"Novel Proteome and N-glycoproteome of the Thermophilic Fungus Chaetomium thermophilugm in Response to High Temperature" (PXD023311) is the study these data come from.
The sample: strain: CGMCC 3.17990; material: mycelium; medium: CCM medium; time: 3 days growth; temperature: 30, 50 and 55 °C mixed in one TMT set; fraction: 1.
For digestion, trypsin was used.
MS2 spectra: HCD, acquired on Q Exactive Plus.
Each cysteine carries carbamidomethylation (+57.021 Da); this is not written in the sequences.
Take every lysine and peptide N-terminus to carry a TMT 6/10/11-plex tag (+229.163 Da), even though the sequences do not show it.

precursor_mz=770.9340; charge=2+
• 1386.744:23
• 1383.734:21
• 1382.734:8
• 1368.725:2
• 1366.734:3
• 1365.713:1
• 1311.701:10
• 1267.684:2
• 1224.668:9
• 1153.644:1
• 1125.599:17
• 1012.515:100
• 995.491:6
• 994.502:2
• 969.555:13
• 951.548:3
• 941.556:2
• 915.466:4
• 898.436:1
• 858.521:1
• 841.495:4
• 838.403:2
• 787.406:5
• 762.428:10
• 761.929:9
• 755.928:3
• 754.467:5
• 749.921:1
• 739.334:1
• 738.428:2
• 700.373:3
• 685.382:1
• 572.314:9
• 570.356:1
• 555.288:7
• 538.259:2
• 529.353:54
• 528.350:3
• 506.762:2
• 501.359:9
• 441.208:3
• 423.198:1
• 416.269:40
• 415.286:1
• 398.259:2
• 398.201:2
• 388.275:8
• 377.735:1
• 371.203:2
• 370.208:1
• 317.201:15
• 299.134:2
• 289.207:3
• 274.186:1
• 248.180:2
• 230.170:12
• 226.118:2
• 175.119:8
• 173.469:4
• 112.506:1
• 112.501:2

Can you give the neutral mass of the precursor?
It is 1539.853 Da, since (m/z − 1.00728) × 2 gives that value.

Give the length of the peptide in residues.
It has 12 residues.

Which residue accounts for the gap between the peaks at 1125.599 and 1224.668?
The observed gap, 99.069, agrees with the residue mass of valine (V), 99.068.

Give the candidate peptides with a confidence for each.
SVIPQSQPSNVR
Est. probability: 99%

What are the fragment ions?
y9 (1012.515) | b3 (529.353) | b2 (416.269) | y10 (1125.599) | b1 (317.201) | b7 (969.555) | intact tag (230.170) | prec-NH3++ (762.428) | a3 (501.359) | prec-H2O++ (761.929) | y11 (1224.668) | y5 (572.314) | a2 (388.275) | y1 (175.119) | y5-NH3 (555.288) | y9-NH3 (995.491) | y7 (787.406) | b5 (754.467) | b6 (841.495) | y8 (915.466) | b7-H2O (951.548) | internal-PQSQ (441.208) | a1 (289.207) | y6 (700.373) | b2-H2O (398.259) | internal-PSNV (398.201) | b10 (1267.684) | y9++ (506.762) | internal-PSN (299.134) | a7 (941.556) | y9-H2O (994.502) | internal-PQSQP (538.259) | internal-PQ (226.118) | y3-NH3 (371.203) | y2 (274.186) | y8-NH3 (898.436) | b9 (1153.644)

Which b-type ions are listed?
b1, b2, b3, b5, b6, b7, b9 and b10.

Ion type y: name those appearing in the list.
y1, y2, y5, y6, y7, y8, y9, y10 and y11.

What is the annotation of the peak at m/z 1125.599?
The ion y10 gives the peak at m/z 1125.599; it corresponds to the last 10 residues (IPQSQPSNVR), charge 1+.

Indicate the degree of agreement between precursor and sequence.
The error is -2.4 ppm relative to the theoretical m/z of 770.9359.